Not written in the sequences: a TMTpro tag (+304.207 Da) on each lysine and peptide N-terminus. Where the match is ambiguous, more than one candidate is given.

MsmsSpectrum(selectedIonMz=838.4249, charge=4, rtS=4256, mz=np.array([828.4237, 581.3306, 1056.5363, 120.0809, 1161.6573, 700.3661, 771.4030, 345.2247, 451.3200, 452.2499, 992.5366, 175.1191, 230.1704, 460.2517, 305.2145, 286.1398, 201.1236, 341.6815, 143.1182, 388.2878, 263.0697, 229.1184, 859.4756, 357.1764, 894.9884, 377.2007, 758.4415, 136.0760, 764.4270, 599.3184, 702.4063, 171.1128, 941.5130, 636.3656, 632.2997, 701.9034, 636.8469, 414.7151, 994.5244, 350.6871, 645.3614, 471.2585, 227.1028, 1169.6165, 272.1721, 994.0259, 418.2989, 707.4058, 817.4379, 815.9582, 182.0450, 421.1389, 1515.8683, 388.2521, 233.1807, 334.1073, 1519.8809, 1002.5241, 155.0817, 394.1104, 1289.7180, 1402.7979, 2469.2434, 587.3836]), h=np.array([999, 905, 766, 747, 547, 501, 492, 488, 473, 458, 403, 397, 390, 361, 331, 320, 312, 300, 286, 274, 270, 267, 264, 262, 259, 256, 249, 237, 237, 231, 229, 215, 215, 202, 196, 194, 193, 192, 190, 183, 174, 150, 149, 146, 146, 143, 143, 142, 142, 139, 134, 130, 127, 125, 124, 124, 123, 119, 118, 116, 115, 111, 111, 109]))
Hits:
- M(ox)FTAGIDLMDM(ox)ASDILQPKGDDVAR (tentative, 55%)
- M(ox)FTAGIDLM(ox)DMASDILQPKGDDVAR (tentative, 40%)
From protein: Delta(3,5)-Delta(2,4)-dienoyl-CoA isomerase, mitochondrial (ECH1, Q13011) | Location: 113-137 | Measured neutral mass: 3349.670 Da
Interpreted peaks (first sequence): y1 175.1191 | y3 345.2247 | y4 460.2517 | y6 632.2997 | y8 1161.6573 | y8++ 581.3306 | y9 1289.7180 | y9++ 645.3614 | y10 1402.7979 | y10++ 701.9034 | y11++ 758.4415 | y12++ 815.9582 | y13++ 859.4756 | y14++ 894.9884 | b1 452.2499 | b2 599.3184 | b3 700.3661 | b4 771.4030 | b5 828.4237 | b6 941.5130 | b7 1056.5363 | b8 1169.6165 | y9-NH3++ 636.8469 | b3-CH4SO 636.3656 | b4-CH4SO 707.4058 | b5-CH4SO 764.4270 | b7-CH4SO 992.5366 | internal GI-CO 143.1182 | internal GI 171.1128 | internal ID-CO 201.1236 | internal ID 229.1184 | internal DM(ox) 263.0697 | internal GID 286.1398 | internal DM(ox)A 334.1073 | internal AGID 357.1764 | internal MDM(ox) 394.1104 | internal DM(ox)AS 421.1389 | internal PKG 587.3836 | internal PKGD 702.4063 | internal PKGDD 817.4379 | imm(F) 120.0809 | cleaved tag 305.2145

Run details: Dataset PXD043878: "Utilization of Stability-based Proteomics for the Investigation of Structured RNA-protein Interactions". Sample: Homo sapiens. Conditions of this sample: strain: LNCaP; material: nuclear lysate. The peptides result from digestion with trypsin. Mass spectrometer Orbitrap Exploris 480, fragmentation HCD.